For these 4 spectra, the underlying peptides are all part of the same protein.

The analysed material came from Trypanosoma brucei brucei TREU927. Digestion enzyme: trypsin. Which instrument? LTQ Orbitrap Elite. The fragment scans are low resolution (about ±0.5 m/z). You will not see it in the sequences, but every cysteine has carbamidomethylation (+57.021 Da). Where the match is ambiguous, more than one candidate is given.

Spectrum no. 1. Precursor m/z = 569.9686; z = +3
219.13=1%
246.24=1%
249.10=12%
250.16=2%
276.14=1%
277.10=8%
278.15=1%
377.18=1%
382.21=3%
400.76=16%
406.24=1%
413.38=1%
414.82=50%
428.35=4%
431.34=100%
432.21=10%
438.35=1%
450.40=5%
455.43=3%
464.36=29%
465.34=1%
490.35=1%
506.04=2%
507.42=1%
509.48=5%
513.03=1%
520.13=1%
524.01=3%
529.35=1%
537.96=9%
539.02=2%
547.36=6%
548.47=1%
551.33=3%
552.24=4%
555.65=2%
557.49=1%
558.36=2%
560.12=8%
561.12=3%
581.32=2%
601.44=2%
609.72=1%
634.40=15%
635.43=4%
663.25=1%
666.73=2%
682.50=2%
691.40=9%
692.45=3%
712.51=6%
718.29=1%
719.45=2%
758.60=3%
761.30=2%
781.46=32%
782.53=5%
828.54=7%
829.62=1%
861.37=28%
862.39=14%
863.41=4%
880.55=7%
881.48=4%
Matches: {"RNYTVGHVFSGLTTR": 0.99}
Fragment annotation: 414.82 [b7(2+)], 464.36 [b8(2+)], 509.48 [y9(2+)], 537.96 [y10(2+) or b9(2+)], 547.36 [y5], 548.47 [y5 isotope], 634.40 [y6 or b5], 691.40 [b6], 692.45 [b6 isotope], 781.46 [y7], 782.53 [y7 isotope], 828.54 [b7], 829.62 [b7 isotope], 880.55 [y8], 881.48 [y8 isotope]

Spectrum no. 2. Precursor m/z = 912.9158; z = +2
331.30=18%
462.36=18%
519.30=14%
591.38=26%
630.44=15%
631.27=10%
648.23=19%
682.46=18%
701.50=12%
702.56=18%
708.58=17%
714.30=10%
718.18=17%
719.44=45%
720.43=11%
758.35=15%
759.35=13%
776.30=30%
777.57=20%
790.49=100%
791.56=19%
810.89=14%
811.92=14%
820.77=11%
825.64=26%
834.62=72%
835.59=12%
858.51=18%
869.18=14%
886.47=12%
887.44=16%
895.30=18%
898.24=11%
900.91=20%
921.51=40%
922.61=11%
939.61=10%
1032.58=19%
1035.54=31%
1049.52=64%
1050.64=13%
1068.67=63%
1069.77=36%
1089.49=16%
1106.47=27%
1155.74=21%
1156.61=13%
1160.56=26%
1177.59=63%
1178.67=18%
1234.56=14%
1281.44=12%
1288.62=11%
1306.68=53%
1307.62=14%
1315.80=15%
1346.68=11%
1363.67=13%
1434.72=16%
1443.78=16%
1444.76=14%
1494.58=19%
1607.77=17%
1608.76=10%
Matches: {"FGGEQEQQMAQEMLAK": 0.99}
Fragment annotation: 331.30 [y3], 462.36 [y4], 519.30 [b5], 591.38 [y5], 648.23 [b6], 701.50 [y6-H2O], 718.18 [y12(2+)], 719.44 [y6], 720.43 [y6 isotope], 758.35 [b7-H2O], 776.30 [b7], 790.49 [y7], 791.56 [y7 isotope], 810.89 [y14(2+)], 886.47 [b8-H2O], 887.44 [b8-NH3], 921.51 [y8], 922.61 [y8 isotope], 1032.58 [y9-NH3], 1035.54 [b9], 1049.52 [y9], 1050.64 [y9 isotope], 1089.49 [b10-NH3], 1106.47 [b10], 1160.56 [y10-NH3], 1177.59 [y10], 1178.67 [y10 isotope], 1234.56 [b11], 1288.62 [y11-H2O], 1306.68 [y11], 1307.62 [y11 isotope], 1346.68 [b12-NH3], 1363.67 [b12], 1434.72 [y12], 1494.58 [b13], 1607.77 [b14], 1608.76 [b14 isotope]

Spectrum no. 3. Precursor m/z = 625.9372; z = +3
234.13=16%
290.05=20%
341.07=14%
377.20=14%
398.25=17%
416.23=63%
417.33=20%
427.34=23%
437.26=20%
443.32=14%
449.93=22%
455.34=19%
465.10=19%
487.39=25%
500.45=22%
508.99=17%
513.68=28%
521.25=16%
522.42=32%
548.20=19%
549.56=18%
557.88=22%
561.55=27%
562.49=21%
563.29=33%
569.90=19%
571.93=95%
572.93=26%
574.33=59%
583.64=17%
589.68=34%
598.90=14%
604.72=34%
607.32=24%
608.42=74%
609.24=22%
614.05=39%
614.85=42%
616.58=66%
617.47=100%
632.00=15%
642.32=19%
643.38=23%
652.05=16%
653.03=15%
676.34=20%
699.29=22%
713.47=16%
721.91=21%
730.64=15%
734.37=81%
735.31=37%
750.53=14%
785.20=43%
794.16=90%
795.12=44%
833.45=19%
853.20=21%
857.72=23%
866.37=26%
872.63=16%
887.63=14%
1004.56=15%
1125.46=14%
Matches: {"CESGHKGDTAVCSAPGDK": 0.99}
Fragment annotation: 290.05 [b2], 377.20 [b3], 398.25 [y4-H2O], 416.23 [y4], 417.33 [y4 isotope], 487.39 [y5], 522.42 [b10(2+)], 571.93 [b11(2+)], 574.33 [y6], 589.68 [y12(2+)], 652.05 [b12(2+)], 699.29 [b6], 721.91 [y14(2+) or b14-H2O(2+)], 734.37 [y7], 735.31 [y7 isotope], 750.53 [y15(2+)], 794.16 [y16(2+)], 833.45 [y8]

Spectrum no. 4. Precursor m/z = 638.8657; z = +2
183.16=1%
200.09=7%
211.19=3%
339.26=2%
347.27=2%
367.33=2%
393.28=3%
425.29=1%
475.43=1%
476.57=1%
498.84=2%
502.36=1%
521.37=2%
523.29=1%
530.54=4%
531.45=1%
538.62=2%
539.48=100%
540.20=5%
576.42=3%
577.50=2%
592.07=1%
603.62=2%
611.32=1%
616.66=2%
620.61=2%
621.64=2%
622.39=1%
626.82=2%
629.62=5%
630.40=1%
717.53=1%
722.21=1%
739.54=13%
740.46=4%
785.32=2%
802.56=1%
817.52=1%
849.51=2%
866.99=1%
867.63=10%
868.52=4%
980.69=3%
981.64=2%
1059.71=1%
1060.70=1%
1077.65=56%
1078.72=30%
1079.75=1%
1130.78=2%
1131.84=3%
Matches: {"AKPLQYTQSIK": 0.99}
Fragment annotation: 200.09 [b2], 393.28 [b4-NH3], 530.54 [y9-H2O(2+)], 539.48 [y9(2+)], 576.42 [y5], 739.54 [y6], 740.46 [y6 isotope], 867.63 [y7], 868.52 [y7 isotope], 980.69 [y8], 981.64 [y8 isotope], 1077.65 [y9], 1078.72 [y9 isotope], 1130.78 [b10]

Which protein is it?
Uncharacterized protein (Tb04.1D20.370, Q57Y20).

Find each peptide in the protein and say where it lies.
CESGHKGDTAVCSAPGDK (354-371), RNYTVGHVFSGLTTR (396-410), AKPLQYTQSIK (663-673), FGGEQEQQMAQEMLAK (897-912).

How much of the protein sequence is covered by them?
Out of 915 residues, 60; that is 7%.